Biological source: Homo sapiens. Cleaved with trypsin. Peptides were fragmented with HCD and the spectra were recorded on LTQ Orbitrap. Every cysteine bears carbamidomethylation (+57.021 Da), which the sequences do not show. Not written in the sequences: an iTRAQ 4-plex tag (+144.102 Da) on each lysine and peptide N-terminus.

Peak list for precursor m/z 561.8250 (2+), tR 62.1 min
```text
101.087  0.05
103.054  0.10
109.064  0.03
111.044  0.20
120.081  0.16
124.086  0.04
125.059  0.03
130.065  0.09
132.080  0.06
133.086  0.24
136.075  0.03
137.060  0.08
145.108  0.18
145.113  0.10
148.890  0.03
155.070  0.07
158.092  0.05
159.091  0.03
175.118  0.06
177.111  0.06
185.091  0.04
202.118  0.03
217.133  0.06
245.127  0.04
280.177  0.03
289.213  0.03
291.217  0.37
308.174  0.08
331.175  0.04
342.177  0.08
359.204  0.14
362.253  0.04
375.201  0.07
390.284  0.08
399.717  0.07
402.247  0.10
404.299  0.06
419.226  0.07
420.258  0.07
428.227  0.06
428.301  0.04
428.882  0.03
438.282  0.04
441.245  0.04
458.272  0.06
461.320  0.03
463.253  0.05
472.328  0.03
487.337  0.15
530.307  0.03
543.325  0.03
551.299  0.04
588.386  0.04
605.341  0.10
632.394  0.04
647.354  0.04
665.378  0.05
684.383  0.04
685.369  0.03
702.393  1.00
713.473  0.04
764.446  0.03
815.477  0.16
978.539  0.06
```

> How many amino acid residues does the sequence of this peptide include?
8 amino acid residues.

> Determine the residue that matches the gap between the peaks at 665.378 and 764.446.
The match is valine (V): gap 99.068, residue mass 99.068.

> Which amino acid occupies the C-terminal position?
Residue: arginine (R).

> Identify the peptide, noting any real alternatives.
YLPFVPSR (very strong, 99%)

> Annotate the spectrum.
175.118  y1
359.204  y3
458.272  y4
605.341  y5
702.393  y6
815.477  y7
308.174  b1
665.378  b4
764.446  b5
158.092  y1-17
245.127  y2-17
342.177  y3-17
441.245  y4-17
684.383  y6-18
685.369  y6-17
280.177  a1
120.081  imm. F
136.075  imm. Y
145.108  tag ion

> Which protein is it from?
Fibromodulin (FMOD, Q06828), residues 99 to 106.

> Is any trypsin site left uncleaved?
The peptide contains none.

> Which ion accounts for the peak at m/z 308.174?
At m/z 308.174: b1, corresponding to the first residue (Y), charge 1+.

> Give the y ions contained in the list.
y1, y3, y4, y5, y6 and y7.